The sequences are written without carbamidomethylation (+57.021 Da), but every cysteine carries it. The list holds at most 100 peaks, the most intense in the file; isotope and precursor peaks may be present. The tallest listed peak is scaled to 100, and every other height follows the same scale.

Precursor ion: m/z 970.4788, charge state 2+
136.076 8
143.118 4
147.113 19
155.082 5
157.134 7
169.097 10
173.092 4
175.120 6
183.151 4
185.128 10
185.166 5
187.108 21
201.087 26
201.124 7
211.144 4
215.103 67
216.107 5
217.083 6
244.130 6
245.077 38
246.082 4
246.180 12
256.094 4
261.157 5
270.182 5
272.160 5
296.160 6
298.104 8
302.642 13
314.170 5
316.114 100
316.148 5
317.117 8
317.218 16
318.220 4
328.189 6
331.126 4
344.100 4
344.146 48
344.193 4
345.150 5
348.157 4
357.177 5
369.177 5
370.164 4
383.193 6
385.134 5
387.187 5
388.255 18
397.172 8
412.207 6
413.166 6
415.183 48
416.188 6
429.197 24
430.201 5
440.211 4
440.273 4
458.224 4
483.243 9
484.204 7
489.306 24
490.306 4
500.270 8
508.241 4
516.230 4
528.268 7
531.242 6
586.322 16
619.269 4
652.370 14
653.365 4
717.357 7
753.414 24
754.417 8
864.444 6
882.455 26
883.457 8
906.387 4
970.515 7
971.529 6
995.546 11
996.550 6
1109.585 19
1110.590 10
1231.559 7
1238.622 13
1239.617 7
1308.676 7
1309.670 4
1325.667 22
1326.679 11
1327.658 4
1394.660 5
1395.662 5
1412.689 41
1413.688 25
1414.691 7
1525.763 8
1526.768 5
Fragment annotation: 147.113: y1+ +K | 246.180: y2+ +V | 317.218: y3+ +A | 388.255: y4+ +A | 489.306: y5+ +T | 652.370: y6+ +Y | 753.414: y7+ +T | 882.455: y8+ +E | 995.546: y9+ +L | 1109.585: y10+ +N | 1238.622: y11+ +E | 1325.667: y12+ +S | 1412.689: y13+ +S | 1525.763: y14+ +L | 215.103: b2+ +VD | 344.146: b3+ +E | 415.183: b4+ +A | 528.268: b5+ +L | 864.444: y8-H2O+ | 1395.662: y13-NH3+ | 397.172: b4-H2O+ | 187.108: a2+ | 316.148: a3+ | 387.187: a4+ | 500.270: a5+ | 155.082: int(TA-H2O) | 157.134: int(AL-CO) | 173.092: int(TA) | 185.128: int(AL) | 201.087: int(EA) | 201.124: int(LS) | 217.083: int(SE) | 244.130: int(TAA) | 245.077: int(DE) | 272.160: int(ALS) | 296.160: int(EAL-H2O) | 298.104: int(DEA-H2O) | 314.170: int(EAL) | 316.114: int(DEA) | 331.126: int(SEN) | 357.177: int(ENL) | 429.197: int(DEAL) | 458.224: int(NLET) | 136.076: imm(Y) | 216.107: b2+ M+1 | 246.082: int(DE) M+1 | 317.117: int(DEA) M+1 | 318.220: y3+ M+1 | 345.150: b3+ M+1 | 416.188: b4+ M+1 | 430.201: int(DEAL) M+1 | 490.306: y5+ M+1 | 754.417: y7+ M+1 | 883.457: y8+ M+1 | 996.550: y9+ M+1 | 1110.590: y10+ M+1 | 1239.617: y11+ M+1 | 1326.679: y12+ M+1 | 1413.688: y13+ M+1 | 1414.691: y13+ M+2 | 1526.768: y14+ M+1
Best match: VDEALSSENLETYTAAVK - 99%
Modifications: none; Chemical formula: C83H134N20O33; Calculated mass: 1938.9422 Da; Mass error: +0.4 ppm; Share of listed intensity explained: 80%; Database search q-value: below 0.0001; Taxon: Echinococcus multilocularis; Order not shown by the fragments: V1-D2

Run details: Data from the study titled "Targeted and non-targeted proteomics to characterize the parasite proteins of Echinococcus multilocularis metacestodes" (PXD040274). The specimen is from Echinococcus multilocularis. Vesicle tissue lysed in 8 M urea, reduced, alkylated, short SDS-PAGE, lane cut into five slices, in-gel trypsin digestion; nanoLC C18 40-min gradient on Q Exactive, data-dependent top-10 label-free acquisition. Sample conditions: material: metacestode vesicle tissue; method: nanoLC C18, Q Exactive, data-dependent label-free. The peptides come from proteins digested with trypsin. The spectra were recorded with HCD fragmentation.